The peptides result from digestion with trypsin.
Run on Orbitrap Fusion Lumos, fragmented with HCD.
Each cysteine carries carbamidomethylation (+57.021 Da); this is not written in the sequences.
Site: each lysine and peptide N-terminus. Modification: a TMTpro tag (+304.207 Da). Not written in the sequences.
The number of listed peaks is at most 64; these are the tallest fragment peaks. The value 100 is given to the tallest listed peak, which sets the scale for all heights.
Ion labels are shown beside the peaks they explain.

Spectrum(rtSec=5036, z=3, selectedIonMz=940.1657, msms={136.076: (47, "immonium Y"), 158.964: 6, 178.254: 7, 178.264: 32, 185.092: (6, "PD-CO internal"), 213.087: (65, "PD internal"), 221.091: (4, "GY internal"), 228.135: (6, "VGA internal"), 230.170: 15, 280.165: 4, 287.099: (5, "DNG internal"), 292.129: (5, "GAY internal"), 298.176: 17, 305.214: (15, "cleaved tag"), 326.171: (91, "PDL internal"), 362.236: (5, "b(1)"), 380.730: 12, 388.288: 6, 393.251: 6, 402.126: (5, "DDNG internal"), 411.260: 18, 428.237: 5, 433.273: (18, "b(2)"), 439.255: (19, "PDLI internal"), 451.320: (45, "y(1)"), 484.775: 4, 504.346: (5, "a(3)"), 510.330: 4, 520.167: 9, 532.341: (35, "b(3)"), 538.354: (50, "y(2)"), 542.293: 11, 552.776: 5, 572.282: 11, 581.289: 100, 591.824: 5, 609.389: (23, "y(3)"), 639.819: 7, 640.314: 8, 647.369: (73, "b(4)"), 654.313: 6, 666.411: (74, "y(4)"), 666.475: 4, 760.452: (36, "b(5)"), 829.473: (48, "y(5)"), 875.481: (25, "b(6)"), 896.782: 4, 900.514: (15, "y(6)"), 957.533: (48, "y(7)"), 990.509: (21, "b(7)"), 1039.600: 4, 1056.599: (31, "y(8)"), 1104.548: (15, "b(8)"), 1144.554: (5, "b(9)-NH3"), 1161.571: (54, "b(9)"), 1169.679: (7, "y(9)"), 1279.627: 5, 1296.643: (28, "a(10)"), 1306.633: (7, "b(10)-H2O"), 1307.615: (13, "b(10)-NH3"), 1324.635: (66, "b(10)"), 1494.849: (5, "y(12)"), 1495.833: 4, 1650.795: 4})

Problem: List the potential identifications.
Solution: GAVDIDDNGYPDLIVGAYGASK - confident, 99%